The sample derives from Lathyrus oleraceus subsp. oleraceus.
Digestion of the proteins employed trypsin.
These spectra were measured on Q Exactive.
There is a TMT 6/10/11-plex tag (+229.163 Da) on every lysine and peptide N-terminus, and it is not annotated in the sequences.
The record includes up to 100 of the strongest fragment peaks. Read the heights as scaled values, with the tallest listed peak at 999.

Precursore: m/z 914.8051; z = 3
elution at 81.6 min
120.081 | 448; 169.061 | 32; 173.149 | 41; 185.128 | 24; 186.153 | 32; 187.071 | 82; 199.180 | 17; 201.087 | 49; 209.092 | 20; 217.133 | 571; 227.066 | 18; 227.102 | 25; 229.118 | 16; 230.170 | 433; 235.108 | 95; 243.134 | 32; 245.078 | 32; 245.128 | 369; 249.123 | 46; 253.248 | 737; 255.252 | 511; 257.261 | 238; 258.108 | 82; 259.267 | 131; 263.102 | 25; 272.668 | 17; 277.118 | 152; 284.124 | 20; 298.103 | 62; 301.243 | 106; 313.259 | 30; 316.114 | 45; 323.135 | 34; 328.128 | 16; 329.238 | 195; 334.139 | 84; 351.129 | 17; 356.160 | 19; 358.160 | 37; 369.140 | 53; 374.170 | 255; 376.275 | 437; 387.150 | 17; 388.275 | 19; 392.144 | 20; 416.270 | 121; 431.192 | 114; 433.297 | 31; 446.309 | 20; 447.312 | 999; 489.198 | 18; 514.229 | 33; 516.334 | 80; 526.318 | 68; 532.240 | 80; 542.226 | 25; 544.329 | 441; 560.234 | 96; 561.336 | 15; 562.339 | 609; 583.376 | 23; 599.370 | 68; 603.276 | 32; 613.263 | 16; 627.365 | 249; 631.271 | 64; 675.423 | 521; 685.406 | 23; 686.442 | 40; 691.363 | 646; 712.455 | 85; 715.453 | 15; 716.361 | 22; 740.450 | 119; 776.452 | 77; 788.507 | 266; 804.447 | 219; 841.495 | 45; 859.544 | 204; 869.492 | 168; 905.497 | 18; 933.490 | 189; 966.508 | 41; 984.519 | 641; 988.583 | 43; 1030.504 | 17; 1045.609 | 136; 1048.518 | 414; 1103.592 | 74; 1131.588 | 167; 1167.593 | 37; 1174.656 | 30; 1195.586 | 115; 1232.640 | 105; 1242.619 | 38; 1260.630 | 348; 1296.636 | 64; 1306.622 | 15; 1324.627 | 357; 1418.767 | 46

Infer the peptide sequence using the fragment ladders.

The precursor m/z of 914.8051 at charge 3+ translates to a neutral mass of 2741.393 Da.

The y series is read from the C-terminus and starts from water plus a proton (19.018):
y1 376.275: +357.257 = K(+229.16)
y2 447.312: +71.037 = A
y3 562.339: +115.027 = D
y4 675.423: +113.084 = L/I
y5 788.507: +113.084 = L/I
y6 859.544: +71.037 = A
y7 988.583: +129.039 = E
y8 1045.609: +57.026 = G
y9 1174.656: +129.047 = E
y11 1418.767: +244.111 = a gap that may be F + P, or L/I + M (this step gives no order)
From the end of the y ladder to the whole peptide (MH+): 1323.63 = an unassigned stretch

Take a proton (1.007) as the start and read the b series from the N-terminus:
b1 329.238: +328.231 = V with the terminal +229.16
b2 416.270: +87.032 = S
b3 544.329: +128.059 = Q
b4 691.363: +147.034 = M(+15.99)
b5 804.447: +113.084 = L/I
b6 933.490: +129.043 = E
b7 1048.518: +115.028 = D
b8 1195.586: +147.068 = F
b9 1324.627: +129.041 = E

Putting the steps together: VSQM[Oxidation]LEDFE<gap 244.111>EGEALLDAK. This is not a full sequence. Leu and Ile weigh the same, so both are written L.

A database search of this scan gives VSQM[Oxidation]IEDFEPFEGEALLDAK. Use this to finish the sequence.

Gap 244.111 -> PF (244.121)
Peptide mass: 2741.388 Da (calculated).

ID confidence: 0.99
Peak annotations: {"447.312": "y(2)", "691.363": "b(4)", "984.519": "b(7)-CH4SO", "562.339": "y(3)", "217.133": "int. PF-CO", "675.423": "y(4)", "120.081": "F immonium", "544.329": "b(3)", "376.275": "y(1)", "230.170": "whole tag", "1048.518": "b(7)", "245.128": "int. PF", "1324.627": "b(9)", "1260.630": "b(9)-CH4SO", "788.507": "y(5)", "374.170": "int. FEP", "627.365": "b(4)-CH4SO", "804.447": "b(5)", "859.544": "y(6)", "329.238": "b(1)", "933.490": "b(6)", "869.492": "b(6)-CH4SO", "1131.588": "b(8)-CH4SO", "277.118": "int. FE", "1045.609": "y(8)", "416.270": "b(2)", "740.450": "b(5)-CH4SO", "1195.586": "b(8)", "431.192": "int. PFEG", "301.243": "a(1)", "560.234": "int. PFEGE", "235.108": "int. DF-CO", "334.139": "int. FEG", "187.071": "int. EG", "258.108": "int. GEA", "516.334": "a(3)", "776.452": "a(5)", "526.318": "b(3)-H2O", "631.271": "int. PFEGEA", "1296.636": "a(9)", "298.103": "int. EGE-H2O", "201.087": "int. EA", "1418.767": "y(11)", "249.123": "int. FE-CO", "316.114": "int. EGE", "988.583": "y(7)", "1167.593": "a(8)", "358.160": "int. IED", "245.078": "int. ED", "169.061": "int. EG-H2O", "243.134": "int. IE", "1174.656": "y(9)", "263.102": "int. DF", "227.102": "int. EP", "185.128": "int. AL", "392.144": "int. EDF", "209.092": "int. EP-H2O", "356.160": "int. FEP-H2O", "388.275": "a(2)", "489.198": "int. DFEP", "227.066": "int. ED-H2O", "905.497": "a(6)", "387.150": "int. EGEA", "272.668": "y(3)-H2O++", "1030.504": "b(7)-H2O", "229.118": "int. LD", "1306.622": "b(9)-H2O"}